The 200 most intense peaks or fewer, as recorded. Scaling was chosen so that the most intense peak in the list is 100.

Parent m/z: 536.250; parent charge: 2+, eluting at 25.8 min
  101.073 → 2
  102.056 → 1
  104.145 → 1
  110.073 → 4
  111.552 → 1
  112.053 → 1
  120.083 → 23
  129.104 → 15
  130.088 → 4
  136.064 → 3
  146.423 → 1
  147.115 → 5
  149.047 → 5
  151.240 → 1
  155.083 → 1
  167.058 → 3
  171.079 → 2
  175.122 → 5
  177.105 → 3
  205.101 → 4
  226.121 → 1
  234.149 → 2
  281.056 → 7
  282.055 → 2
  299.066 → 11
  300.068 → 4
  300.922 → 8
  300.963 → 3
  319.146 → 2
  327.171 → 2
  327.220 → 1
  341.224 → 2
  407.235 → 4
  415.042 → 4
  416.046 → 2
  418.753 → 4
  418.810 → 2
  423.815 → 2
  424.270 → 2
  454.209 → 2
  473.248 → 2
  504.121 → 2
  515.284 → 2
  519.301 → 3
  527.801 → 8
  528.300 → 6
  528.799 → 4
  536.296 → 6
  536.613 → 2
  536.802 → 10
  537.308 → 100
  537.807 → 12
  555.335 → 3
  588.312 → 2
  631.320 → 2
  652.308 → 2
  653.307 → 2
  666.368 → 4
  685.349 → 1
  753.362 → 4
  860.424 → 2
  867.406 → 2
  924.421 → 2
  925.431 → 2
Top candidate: FGNTGM(+15.99)DVSK - 99%
Elemental formula: C44H70N12O17S; Calculated mass: 1070.4703 Da; Explained intensity: 23%; Measured neutral mass: 1070.485 Da
Labelled peaks: 120.083 = immonium F; 129.104 = y1-H2O; 130.088 = y1-NH3; 147.115 = y1; 177.105 = a2; 205.101 = b2; 234.149 = y2; 319.146 = b3; 588.312 = y6-CH4SO; 652.308 = y6; 653.307 = y6 isotope; 753.362 = y7; 860.424 = y9-CH4SO; 867.406 = y8; 924.421 = y9; 925.431 = y9 isotope

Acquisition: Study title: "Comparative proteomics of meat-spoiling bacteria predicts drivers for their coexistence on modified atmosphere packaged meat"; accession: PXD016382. Conditions of this sample: material: bacterial cells; medium: meat simulation medium; time: exponential growth phase. Digestion protease: trypsin. Note that the data were acquired on Q Exactive HF-X with HCD fragmentation.